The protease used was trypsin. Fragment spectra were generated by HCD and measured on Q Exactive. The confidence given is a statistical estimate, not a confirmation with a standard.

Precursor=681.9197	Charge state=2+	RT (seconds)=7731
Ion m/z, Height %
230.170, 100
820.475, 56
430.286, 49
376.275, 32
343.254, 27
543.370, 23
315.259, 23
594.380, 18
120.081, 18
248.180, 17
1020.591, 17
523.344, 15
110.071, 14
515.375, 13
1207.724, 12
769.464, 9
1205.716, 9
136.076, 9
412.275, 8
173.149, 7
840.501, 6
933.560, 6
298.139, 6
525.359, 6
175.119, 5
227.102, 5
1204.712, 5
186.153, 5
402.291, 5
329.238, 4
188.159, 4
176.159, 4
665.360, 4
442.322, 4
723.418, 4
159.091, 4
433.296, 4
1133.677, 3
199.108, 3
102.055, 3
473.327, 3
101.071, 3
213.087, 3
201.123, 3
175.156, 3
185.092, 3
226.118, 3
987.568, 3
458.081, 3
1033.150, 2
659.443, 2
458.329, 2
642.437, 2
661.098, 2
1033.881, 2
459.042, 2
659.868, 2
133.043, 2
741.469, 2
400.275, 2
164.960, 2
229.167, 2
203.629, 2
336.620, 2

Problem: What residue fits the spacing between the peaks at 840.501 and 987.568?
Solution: Observed difference: 147.067. Matching residue: phenylalanine (F). Residue mass: 147.068.

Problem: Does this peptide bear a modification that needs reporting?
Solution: Yes. Modification entry: a TMT 6/10/11-plex tag on the N-terminus and a TMT 6/10/11-plex tag on K8.

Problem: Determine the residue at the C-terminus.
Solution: That is lysine (K).

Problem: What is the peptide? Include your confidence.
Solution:
1. [+229.1629]-ISLPEAFK[+229.1629] (0.99)

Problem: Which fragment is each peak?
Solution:
| m/z | ion |
|---|---|
| 230.170 | whole tag |
| 820.475 | y5 |
| 430.286 | b2 |
| 376.275 | y1 |
| 343.254 | b1 |
| 543.370 | b3 |
| 315.259 | a1 |
| 594.380 | y3 |
| 120.081 | immonium F |
| 1020.591 | y7 |
| 523.344 | y2 |
| 515.375 | a3 |
| 769.464 | b5 |
| 412.275 | b2-H2O |
| 840.501 | b6 |
| 933.560 | y6 |
| 298.139 | int(PEA) |
| 525.359 | b3-H2O |
| 227.102 | int(PE) |
| 402.291 | a2 |
| 723.418 | y4 |
| 199.108 | int(PE-CO) |
| 102.055 | immonium E |
| 201.123 | int(SL) |
| 987.568 | b7 |
| 741.469 | a5 |

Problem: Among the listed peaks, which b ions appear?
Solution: b1, b2, b3, b5, b6 and b7.